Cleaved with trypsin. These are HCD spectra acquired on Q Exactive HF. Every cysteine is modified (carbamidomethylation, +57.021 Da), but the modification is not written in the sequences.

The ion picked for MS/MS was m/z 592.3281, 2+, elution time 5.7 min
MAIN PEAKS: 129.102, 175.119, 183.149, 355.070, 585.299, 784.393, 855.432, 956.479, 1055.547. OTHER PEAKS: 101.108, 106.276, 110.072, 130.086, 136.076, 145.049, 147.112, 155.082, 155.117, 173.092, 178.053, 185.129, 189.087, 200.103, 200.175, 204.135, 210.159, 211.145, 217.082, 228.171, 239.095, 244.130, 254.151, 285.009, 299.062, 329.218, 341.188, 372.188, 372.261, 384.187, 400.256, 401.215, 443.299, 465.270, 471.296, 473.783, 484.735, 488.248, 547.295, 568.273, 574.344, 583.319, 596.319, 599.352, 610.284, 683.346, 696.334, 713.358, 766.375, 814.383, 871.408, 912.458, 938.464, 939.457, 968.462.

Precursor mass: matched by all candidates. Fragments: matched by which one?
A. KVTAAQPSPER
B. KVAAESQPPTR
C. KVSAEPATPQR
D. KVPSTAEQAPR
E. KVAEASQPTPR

Chosen: A (KVTAAQPSPER). b and y ions matched in the spectrum: 14 for A, 4 for B, 4 for C, 4 for D and 4 for E.

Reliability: 0.99
Peak annotations: a1 = 101.108; int. TA-18 = 155.082; int. TA = 173.092; y1 = 175.119; int. AQ = 200.103; a2 = 200.175; b2-18 = 210.159; b2-17 = 211.145; b2 = 228.171; int. TAA = 244.130; b3 = 329.218; int. TAAQ = 372.188; a4 = 372.261; y3-17 = 384.187; b4 = 400.256; y3 = 401.215; a5 = 443.299; b5 = 471.296; y4 = 488.248; y5-17 = 568.273; p-18^2 = 583.319; y5 = 585.299; b6 = 599.352; y6-17 = 696.334; y6 = 713.358; y7 = 784.393; y8 = 855.432; y9-18 = 938.464; y9-17 = 939.457; y9 = 956.479; y10 = 1055.547